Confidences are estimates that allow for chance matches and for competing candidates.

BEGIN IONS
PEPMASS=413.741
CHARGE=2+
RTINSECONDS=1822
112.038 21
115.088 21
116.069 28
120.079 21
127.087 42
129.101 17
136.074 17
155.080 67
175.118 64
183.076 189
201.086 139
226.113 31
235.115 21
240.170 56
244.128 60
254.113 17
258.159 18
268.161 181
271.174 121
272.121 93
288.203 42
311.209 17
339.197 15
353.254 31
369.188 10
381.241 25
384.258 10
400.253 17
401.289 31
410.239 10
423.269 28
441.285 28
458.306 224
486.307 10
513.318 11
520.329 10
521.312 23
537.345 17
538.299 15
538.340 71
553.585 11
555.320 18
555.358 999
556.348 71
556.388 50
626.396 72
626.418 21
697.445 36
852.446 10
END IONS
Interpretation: [+42.0106]-SAAPGLLR
Est. probability: 99%
PTMs: acetylation on the N-terminus | Chemical formula: C36H63N11O11 | Theoretical neutral mass: 825.4709 Da | Backbone bonds with an ion: 7 of 7 | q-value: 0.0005 | Stretches of unproven order: none
Peaks accounted for:
127.087	int PG-CO
155.080	int PG
175.118	y1
183.076	b2-H2O
201.086	b2
244.128	a3
254.113	b3-H2O
271.174	y2-NH3
272.121	b3
288.203	y2
384.258	y3-NH3
401.289	y3
441.285	y4-NH3
458.306	y4
538.340	y5-NH3
555.358	y5
626.396	y6
697.445	y7

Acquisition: Taxonomy: Mus musculus. Digestion: trypsin. Acquired on TripleTOF 5600.